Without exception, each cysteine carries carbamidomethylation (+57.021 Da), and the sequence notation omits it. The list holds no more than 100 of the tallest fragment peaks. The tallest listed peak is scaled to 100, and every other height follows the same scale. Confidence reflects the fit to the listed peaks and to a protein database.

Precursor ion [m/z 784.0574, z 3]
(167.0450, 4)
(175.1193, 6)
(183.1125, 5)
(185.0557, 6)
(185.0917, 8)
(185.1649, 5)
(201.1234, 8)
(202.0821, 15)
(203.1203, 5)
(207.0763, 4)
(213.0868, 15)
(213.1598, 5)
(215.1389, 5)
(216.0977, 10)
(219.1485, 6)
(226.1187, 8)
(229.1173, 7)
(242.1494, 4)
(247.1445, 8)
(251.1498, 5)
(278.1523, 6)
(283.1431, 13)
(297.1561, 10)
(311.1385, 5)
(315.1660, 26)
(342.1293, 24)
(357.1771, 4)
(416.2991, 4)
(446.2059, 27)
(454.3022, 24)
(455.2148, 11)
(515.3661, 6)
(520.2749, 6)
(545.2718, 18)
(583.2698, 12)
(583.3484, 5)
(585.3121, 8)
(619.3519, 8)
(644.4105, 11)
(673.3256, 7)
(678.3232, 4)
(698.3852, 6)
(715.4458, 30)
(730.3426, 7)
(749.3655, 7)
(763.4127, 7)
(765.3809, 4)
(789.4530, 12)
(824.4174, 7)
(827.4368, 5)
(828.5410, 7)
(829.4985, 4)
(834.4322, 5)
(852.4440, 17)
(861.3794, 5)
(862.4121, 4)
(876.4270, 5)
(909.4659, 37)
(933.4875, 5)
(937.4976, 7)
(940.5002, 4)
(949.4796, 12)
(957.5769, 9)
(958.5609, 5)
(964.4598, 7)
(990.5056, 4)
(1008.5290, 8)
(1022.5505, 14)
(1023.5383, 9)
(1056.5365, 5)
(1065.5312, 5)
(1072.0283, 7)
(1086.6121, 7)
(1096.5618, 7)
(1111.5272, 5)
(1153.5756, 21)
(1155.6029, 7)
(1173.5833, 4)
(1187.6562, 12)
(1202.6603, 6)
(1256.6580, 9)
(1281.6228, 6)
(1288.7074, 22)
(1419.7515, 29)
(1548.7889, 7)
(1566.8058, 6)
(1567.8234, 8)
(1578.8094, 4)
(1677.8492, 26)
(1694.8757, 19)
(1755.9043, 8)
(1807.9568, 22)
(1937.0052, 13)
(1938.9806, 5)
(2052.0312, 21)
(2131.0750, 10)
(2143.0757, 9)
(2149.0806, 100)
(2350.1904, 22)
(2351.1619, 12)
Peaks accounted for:
185.06	b2-17
202.08	b2
342.13	int. PDE
416.30	y3
455.21	int. PDEL
515.37	y4
583.27	int. PDELQ
644.41	y5
715.45	y6
730.34	int. PDELQF
828.54	y7
957.58	y8
1086.61	y9
1187.66	y10
1288.71	y11
1419.75	y12
1548.79	y13-18
1566.81	y13
1677.85	y14-17
1694.88	y14
1807.96	y15
1937.01	y16
2052.03	y17
2131.08	y18-18
2149.08	y18
Possible peptides: {"SNPDELQFMTTEEIAEVLRK": "99%"}
Modifications: none | Formula: C101H164N26O36S | Calculated monoisotopic mass: 2349.1522 Da | Precursor error: -0.8 ppm | Matched intensity: 40% | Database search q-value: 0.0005 | Organism: Nematostella vectensis | Order not fixed by the main ion series: S1-N2, L18-K20

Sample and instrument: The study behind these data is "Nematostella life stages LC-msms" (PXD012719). Derived from Nematostella vectensis. The proteins had been digested by trypsin. The mass spectrometer used for acquisition was Q Exactive. Charge deconvolution was applied to those fragments whose charge was readable.